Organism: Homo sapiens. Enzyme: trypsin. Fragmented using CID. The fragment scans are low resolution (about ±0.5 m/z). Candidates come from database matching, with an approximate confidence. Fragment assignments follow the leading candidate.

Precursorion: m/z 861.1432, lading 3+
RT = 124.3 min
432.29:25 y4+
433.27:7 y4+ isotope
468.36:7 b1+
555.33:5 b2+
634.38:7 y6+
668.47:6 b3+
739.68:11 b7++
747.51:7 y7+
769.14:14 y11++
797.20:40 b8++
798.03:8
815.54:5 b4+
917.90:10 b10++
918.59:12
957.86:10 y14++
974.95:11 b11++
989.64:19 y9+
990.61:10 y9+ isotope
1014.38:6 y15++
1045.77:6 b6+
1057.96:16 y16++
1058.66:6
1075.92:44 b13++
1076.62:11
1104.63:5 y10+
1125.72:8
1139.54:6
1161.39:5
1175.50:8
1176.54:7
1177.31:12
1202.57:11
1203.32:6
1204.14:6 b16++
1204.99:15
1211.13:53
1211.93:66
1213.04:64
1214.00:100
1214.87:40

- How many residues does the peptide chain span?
  It has 17 residues.

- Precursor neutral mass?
  Evaluating 3 × (m/z − 1.00728) gives 2580.408 Da.

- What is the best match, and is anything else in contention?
  [+304.2071]-YSIFTEK[+304.2071]DEILSDVASR, probability 0.99